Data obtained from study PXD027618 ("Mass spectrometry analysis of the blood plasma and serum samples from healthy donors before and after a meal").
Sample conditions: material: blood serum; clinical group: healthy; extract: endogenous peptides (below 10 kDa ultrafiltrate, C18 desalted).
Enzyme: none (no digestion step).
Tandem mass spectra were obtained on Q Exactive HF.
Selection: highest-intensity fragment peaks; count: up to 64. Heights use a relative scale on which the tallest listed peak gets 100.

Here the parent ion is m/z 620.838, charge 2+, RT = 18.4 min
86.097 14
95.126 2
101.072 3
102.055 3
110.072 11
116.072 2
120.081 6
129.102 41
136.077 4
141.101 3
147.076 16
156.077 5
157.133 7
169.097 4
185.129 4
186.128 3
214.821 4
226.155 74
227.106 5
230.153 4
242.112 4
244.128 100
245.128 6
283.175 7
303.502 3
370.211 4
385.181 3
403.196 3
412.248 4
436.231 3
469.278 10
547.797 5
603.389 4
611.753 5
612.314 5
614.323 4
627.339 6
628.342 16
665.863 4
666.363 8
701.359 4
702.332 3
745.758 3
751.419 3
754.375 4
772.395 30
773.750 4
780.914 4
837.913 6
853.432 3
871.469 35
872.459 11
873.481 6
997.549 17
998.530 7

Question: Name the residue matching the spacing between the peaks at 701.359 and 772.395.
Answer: Gap of 71.036 observed, consistent with residue mass 71.037 for alanine (A).

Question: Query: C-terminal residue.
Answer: Glutamine, i.e. Q.

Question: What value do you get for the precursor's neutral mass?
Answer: Subtract 1.00728 from the m/z and multiply the result by 2: 1239.661 Da.

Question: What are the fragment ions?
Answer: 244.13 [y2], 226.16 [int. PK], 871.47 [y8], 772.40 [b8], 997.55 [b10], 628.34 [int. PKPFSA], 147.08 [y1], 469.28 [y4], 283.18 [int. GPK], 245.13 [int. PF], 120.08 [F immonium], 627.34 [y6], 612.31 [parent-NH3++], 227.11 [y2-NH3], 547.80 [b11++], 242.11 [b3], 754.38 [b8-H2O], 701.36 [b7], 370.21 [b4], 169.10 [int. AP], 614.32 [b6], 403.20 [int. PFSA], 436.23 [y8++], 141.10 [int. AP-CO]

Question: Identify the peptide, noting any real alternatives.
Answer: SGPKPFSAPKPQ (confidence 99%)

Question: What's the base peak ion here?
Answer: That's y2 at m/z 244.128, in other words the last 2 residues (PQ), charge 1+.

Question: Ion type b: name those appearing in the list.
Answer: b3, b4, b6, b7, b8, b10 and b11.

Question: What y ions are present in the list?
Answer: y1, y2, y4, y6 and y8.

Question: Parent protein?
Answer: Adenylyl cyclase-associated protein 1 (CAP1, Q01518), residues 295 to 306.